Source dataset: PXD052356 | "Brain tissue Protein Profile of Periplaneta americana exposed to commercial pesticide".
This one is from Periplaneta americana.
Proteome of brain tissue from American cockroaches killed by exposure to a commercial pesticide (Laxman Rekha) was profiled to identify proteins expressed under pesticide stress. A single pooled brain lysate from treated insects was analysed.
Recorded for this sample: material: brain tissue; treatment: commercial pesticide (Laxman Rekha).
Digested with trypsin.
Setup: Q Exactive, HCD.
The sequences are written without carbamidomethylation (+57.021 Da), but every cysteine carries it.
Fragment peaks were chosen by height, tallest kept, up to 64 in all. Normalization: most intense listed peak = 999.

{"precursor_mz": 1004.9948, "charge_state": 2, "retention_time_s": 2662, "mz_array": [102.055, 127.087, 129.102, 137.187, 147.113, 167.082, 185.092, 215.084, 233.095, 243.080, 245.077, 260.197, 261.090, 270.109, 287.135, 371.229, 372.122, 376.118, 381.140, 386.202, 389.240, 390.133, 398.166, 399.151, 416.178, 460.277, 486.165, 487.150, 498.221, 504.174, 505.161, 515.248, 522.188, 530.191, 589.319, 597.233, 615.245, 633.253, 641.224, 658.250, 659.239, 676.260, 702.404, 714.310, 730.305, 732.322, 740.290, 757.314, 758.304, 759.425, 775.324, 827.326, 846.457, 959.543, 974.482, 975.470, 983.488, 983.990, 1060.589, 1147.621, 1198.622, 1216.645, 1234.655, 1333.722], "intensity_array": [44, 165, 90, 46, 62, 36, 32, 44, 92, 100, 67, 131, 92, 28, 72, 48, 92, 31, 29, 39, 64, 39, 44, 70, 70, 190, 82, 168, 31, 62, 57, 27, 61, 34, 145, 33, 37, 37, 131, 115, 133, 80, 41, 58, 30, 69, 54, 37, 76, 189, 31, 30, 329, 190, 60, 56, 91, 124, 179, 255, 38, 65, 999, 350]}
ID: EMEDK(carb)VSSTLSGLEAELK (prob. 0.90)
Molecular formula: C83H141N21O34S
Theoretical neutral mass: 2007.9671 Da
Bond coverage: 16 of 17
Observed mass: 2007.975 Da
Order not shown by the fragments: E1-M2
Peaks accounted for: y1 = 147.113 | y2 = 260.197 | y3 = 389.240 | y4 = 460.277 | y5 = 589.319 | y6 = 702.404 | y7 = 759.425 | y8 = 846.457 | y9 = 959.543 | y10 = 1060.589 | y11 = 1147.621 | y12 = 1234.655 | y13 = 1333.722 | b2 = 261.090 | b3 = 390.133 | b4 = 505.161 | b5 = 676.260 | b6 = 775.324 | y1-H2O = 129.102 | y3-H2O = 371.229 | y12-H2O = 1216.645 | b2-H2O = 243.080 | b3-H2O = 372.122 | b4-H2O = 487.150 | b5-H2O = 658.250 | b5-NH3 = 659.239 | b6-H2O = 757.314 | b6-NH3 = 758.304 | a1 = 102.055 | a2 = 233.095 | internal-ED = 245.077 | internal-DK(carb) = 287.135 | internal-MED = 376.118 | internal-DK(carb)V = 386.202 | internal-EDK(carb)-H2O = 398.166 | internal-EDK(carb) = 416.178 | internal-EDK(carb)V = 515.248